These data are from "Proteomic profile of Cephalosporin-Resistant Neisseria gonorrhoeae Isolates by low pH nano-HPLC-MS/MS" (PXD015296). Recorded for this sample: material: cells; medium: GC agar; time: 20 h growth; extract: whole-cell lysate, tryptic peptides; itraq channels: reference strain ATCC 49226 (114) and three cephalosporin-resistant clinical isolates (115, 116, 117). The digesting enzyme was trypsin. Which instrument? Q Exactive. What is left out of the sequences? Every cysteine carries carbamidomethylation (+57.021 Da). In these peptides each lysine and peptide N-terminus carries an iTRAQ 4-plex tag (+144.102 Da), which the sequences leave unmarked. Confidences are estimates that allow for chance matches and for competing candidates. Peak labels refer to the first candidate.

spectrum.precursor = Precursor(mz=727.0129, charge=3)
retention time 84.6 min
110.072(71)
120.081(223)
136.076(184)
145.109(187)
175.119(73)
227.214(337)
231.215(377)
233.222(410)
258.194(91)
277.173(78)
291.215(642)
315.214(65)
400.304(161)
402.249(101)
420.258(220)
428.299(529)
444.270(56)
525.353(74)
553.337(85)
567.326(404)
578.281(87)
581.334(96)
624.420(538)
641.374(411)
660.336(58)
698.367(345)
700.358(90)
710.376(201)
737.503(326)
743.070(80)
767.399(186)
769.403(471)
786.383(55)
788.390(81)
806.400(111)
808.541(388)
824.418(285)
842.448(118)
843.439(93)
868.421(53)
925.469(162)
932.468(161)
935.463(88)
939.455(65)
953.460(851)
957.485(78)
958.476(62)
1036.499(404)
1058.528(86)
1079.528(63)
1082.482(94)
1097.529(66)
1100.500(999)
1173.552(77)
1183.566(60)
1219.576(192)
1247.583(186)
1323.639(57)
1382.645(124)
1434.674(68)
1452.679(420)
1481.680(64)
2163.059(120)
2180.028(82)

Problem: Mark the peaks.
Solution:
y1 +K 291.215
y2 +E 420.258
y3 +F 567.326
y4 +M 698.367
y5 +A 769.403
y6 +Y 932.468
y7 +F 1079.528
b1 +I 258.194
b2 +W 444.270
b3 +H 581.334
b4 +E 710.376
b5 +G 767.399
b6 +G 824.418
b7 +E 953.460
b8 +M(ox) 1100.500
b11 +FYA 1481.680
y2-H2O 402.249
b6-H2O 806.400
b8-CH4SO 1036.499
b8-H2O 1082.482
b9-CH4SO 1183.566
a3 553.337
a7 925.469
Imm-H 110.072
Imm-F 120.081
Imm-Y 136.076
tag ion 145.109

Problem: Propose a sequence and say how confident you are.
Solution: IWHEGGEM(ox)FYAMFEK
Estimated confidence: very high, 99%

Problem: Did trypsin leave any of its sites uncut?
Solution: None were missed.

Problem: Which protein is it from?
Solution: tRNA/tmRNA (uracil-C(5))-methyltransferase (trmA, Q5F757), residues 45 to 59.